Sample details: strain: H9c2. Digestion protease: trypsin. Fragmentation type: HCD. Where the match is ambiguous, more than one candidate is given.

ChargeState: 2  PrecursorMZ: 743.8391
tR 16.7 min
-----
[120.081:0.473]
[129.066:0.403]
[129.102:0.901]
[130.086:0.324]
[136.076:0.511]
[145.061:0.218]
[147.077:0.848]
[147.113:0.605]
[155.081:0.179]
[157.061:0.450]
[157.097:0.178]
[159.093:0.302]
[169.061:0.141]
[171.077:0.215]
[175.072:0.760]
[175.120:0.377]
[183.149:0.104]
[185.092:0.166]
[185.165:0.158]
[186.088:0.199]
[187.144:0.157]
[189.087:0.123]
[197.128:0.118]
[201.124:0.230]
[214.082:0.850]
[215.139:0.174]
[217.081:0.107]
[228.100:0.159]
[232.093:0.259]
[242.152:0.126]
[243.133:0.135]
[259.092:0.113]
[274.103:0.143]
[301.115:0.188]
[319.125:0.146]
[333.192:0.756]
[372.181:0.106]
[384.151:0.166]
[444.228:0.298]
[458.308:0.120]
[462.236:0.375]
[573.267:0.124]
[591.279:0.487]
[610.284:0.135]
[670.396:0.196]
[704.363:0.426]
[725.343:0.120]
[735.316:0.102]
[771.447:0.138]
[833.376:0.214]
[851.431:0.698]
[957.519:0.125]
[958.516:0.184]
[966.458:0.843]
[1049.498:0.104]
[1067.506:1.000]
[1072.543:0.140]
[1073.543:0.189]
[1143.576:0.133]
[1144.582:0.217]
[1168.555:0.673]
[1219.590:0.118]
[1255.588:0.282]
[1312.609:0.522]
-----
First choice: SSGSTTDFLEEWK
Estimated confidence: high
PTMs: none; Precursor error: +0.9 ppm; Bond coverage: 11 of 12
Peak assignments: 147.113 [y1], 333.192 [y2], 462.236 [y3], 591.279 [y4], 704.363 [y5], 851.431 [y6], 966.458 [y7], 1067.506 [y8], 1168.555 [y9], 1255.588 [y10], 1312.609 [y11], 175.072 [b2], 232.093 [b3], 319.125 [b4], 129.102 [y1-18], 130.086 [y1-17], 444.228 [y3-18], 573.267 [y4-18], 1049.498 [y8-18], 157.061 [b2-18], 214.082 [b3-18], 301.115 [b4-18], 147.077 [a2], 145.061 [int SG], 171.077 [int ST-18], 189.087 [int ST], 215.139 [int LE-28], 217.081 [int TD], 243.133 [int LE], 259.092 [int EE], 120.081 [F immonium], 159.093 [W immonium]
Likely co-fragmented peptide: GVGQADWTPDLGLR (2+), giving 157.097 [b2], 175.120 [y1], 458.308 [y4], 957.519 [y8], 1072.543 [y9], 1143.576 [y10]